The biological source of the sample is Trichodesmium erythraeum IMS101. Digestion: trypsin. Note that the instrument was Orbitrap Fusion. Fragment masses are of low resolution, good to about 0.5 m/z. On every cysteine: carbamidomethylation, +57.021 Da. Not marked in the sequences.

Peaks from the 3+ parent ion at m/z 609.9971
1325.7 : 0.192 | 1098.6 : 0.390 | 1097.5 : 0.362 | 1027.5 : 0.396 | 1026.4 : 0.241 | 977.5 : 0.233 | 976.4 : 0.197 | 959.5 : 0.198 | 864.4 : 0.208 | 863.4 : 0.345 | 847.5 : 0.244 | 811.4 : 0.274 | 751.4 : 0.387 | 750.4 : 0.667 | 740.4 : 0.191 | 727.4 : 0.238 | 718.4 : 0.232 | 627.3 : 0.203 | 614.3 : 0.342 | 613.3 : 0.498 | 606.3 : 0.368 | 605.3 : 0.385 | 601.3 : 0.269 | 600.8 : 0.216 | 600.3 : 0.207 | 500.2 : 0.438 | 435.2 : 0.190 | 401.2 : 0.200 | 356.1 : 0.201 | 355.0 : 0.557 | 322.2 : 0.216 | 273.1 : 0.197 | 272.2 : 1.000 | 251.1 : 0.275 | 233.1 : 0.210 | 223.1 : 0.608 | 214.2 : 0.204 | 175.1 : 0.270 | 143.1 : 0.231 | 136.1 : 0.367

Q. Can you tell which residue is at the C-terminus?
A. It is arginine (R).

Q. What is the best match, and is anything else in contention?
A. IDQFNLAYLHIVEPR (very high)

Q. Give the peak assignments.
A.
272.2: y2+
750.4: y6+
613.3: y5+
500.2: y4+
751.4: y6+ 13C
136.1: imm Y
1097.5: y9+
863.4: y7+
175.1: y1+
1026.4: y8+
727.4: y12-H2O++
864.4: y7+ 13C
401.2: y3+

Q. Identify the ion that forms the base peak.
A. Ion: y2+. m/z: 272.2. Corresponds to the last 2 residues (PR), charge 1+.

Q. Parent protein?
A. NADH:flavin oxidoreductase/NADH oxidase (Tery_3133, Q10ZR1), residues 256 to 270.

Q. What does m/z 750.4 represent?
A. Assignment for m/z 750.4: y6+, i.e. the last 6 residues (HIVEPR), charge 1+.

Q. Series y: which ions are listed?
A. y1, y2, y3, y4, y5, y6, y7, y8 and y9.